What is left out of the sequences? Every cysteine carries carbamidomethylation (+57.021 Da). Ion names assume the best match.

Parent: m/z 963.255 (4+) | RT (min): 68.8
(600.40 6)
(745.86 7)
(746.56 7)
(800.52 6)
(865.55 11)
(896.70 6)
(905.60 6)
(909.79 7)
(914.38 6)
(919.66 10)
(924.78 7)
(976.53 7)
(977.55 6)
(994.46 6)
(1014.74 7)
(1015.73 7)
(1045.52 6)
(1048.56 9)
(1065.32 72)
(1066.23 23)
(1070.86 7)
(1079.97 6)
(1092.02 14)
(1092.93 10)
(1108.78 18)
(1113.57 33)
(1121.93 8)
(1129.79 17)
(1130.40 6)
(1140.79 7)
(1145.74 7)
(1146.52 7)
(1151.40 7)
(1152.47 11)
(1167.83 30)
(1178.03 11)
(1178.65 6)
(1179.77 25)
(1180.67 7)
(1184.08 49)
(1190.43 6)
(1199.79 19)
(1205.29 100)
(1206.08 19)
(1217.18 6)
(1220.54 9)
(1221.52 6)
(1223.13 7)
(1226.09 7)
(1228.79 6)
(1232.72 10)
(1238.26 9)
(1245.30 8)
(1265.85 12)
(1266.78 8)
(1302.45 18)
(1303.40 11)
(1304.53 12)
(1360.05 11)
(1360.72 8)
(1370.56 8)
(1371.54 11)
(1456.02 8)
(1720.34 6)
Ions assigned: 1065.32 -> y18++; 1092.02 -> y29+++; 1113.57 -> b21-H2O++ or y19-H2O++; 1129.79 -> y30+++; 1151.40 -> y20++; 1179.77 -> y21++; 1205.29 -> y32+++; 1228.79 -> b11-H2O; 1238.26 -> y33+++; 1245.30 -> y22++; 1302.45 -> y23++; 1360.72 -> b12; 1456.02 -> y26++
Proposed sequence: HVIILM[Oxidation]TDGLHNMGGDPITVIDEIRDLLYIGKDR as its M+1 isotope
Confidence: tentative
Also possible: HVIILM[Oxidation]TDGLHN[Deamidated]MGGDPITVIDEIRDLLYIGKDR, speculative
From protein: Complement factor B (CFB, P00751)

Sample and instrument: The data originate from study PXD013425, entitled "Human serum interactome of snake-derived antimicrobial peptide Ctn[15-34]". The sample analysed here came from Homo sapiens. Digestion: trypsin. The instrument in this experiment was LTQ Orbitrap Velos; ions were fragmented by CID. Low-resolution MS/MS; allow 0.5 m/z on fragment masses.